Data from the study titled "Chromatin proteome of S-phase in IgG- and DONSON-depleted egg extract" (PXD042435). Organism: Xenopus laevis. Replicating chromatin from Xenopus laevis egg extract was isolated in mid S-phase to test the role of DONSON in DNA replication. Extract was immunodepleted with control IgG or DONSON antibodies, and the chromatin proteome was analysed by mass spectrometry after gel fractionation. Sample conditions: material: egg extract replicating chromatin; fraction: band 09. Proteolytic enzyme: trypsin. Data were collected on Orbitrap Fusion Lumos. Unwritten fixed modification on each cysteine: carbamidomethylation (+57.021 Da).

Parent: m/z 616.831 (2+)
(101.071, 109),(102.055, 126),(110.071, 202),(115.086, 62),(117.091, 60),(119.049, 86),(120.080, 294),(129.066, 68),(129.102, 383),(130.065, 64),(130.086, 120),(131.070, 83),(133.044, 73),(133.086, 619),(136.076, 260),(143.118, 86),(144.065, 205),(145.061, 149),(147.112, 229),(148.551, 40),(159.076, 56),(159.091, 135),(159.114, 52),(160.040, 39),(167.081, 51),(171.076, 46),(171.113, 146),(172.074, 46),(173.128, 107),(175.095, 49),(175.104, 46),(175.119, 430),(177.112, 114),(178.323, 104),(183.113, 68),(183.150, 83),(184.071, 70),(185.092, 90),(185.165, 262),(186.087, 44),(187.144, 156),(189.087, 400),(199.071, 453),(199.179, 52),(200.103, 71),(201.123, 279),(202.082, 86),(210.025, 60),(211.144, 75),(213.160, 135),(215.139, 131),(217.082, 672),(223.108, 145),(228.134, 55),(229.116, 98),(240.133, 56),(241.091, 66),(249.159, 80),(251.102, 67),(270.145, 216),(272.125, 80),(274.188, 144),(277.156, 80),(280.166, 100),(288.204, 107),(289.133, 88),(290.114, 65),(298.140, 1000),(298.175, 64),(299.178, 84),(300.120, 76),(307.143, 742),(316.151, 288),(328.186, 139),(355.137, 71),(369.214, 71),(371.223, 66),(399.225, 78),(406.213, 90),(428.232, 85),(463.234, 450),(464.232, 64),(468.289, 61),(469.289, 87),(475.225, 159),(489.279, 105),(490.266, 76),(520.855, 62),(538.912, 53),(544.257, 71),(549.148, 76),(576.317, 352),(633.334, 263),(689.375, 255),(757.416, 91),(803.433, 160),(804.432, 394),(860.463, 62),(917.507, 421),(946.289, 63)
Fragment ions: b3-18 at 298.140, y2 at 307.143, b2 at 217.082, b2-18 at 199.071, y4 at 463.234, y8 at 917.507, a2 at 189.087, y7 at 804.432, y1-18 at 129.102, y5 at 576.317, b3 at 316.151, y1 at 147.112, internal VLD at 328.186, y1-17 at 130.086, y3 at 406.213, y2-18 at 289.133, internal DIIG at 399.225, imm(C(cam)) at 133.044, b5 at 544.257, y2-17 at 290.114
Candidate peptides:
1. DTVLDIIGVCK, probability 99%
Elemental formula: C53H93N13O18S; Theoretical neutral mass: 1231.6482 Da; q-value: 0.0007; Observed mass: 1231.647 Da